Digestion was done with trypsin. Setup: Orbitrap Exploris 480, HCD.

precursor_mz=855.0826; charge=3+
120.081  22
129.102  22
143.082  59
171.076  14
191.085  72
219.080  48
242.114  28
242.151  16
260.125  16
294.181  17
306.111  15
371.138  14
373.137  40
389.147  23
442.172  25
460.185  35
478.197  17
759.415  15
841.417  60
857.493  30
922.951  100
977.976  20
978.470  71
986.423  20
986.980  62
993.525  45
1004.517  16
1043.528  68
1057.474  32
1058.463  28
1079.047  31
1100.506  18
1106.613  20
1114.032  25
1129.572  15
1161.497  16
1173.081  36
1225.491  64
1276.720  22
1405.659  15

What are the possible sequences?
SMSTALQYC(mmts)QQGLIHPHTGAVFK (prob. 99%)

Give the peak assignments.
imm. F 120.081
y1-H2O+ 129.102
a2+ 191.085
b2+ 219.080
internal-STA-H2O 242.114
internal-LQ 242.151
internal-STA 260.125
y2+ 294.181
b3+ 306.111
b4-H2O+ 389.147
b5-H2O+ 460.185
b5+ 478.197
y7+ 759.415
y15++ 841.417
y16++ 922.951
y17-H2O++ 977.976
y17-NH3++ 978.470
y17++ 986.980
y9+ 993.525
y18++ 1043.528
y19++ 1079.047
y10+ 1106.613
y20++ 1129.572
y21++ 1173.081
y12+ 1276.720

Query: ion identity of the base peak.
The signal at m/z 922.951 corresponds to y16++, namely the last 16 residues (YCQQGLIHPHTGAVFK), charge 2+.

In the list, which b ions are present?
b2, b3 and b5.